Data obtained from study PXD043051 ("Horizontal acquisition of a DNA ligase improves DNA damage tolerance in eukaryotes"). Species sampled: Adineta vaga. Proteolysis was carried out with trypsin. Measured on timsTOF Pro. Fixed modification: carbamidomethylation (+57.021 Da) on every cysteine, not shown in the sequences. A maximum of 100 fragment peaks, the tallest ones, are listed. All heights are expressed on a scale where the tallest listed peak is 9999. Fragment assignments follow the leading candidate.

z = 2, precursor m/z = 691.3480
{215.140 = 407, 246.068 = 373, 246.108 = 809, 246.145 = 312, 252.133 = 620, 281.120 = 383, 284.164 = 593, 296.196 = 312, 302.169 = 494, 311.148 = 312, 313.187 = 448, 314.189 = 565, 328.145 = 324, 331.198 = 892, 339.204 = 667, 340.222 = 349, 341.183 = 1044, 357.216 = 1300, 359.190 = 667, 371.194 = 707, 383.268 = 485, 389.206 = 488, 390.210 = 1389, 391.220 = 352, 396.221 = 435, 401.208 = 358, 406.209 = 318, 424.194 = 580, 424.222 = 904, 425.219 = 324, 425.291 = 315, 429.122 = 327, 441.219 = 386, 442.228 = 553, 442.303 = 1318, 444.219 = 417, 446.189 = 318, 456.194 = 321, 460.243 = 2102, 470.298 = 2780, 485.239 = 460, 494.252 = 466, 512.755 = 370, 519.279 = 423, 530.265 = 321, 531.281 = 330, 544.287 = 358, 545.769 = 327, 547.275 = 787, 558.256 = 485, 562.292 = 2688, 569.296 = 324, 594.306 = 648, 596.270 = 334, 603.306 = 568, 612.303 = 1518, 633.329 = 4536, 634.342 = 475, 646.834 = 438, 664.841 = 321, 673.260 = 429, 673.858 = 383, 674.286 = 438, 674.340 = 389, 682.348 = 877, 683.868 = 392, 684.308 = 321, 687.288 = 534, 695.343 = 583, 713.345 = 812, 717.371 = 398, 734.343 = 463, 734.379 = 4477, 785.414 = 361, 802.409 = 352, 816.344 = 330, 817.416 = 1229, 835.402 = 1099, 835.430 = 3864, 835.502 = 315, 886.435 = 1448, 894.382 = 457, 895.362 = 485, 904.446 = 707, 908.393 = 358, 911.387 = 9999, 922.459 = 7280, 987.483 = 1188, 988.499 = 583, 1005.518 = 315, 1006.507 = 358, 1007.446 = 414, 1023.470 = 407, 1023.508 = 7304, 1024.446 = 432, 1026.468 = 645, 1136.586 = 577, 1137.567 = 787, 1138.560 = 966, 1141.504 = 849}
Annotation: 390.210 y4, 562.292 y6 +TA, 633.329 y7 +A, 734.379 y8 +T, 835.430 y9 +T, 922.459 y10 +S, 1023.508 y11 +T, 1136.586 y12 +I, 612.303 y13²⁺ +S, 246.108 b3 +ASS, 359.190 b4 +I, 460.243 b5 +T, 547.275 b6 +S, 444.219 y5-NH3, 544.287 y6-H2O, 817.416 y9-H2O, 904.446 y10-H2O, 603.306 y13-H2O²⁺, 646.834 y14-H2O²⁺, 341.183 b4-H2O, 442.228 b5-H2O, 802.409 b9-H2O, 331.198 a4, 519.279 a6, 682.348 precursor-H2O²⁺, 215.140 int IT, 302.169 int SIT, 389.206 int SSIT
Proposed sequence: ASSITSTTATAGTGR
Assignment confidence: confident
Calculated monoisotopic mass: 1380.6845 Da; Mass error: -2.2 ppm; Share of listed intensity explained: 49%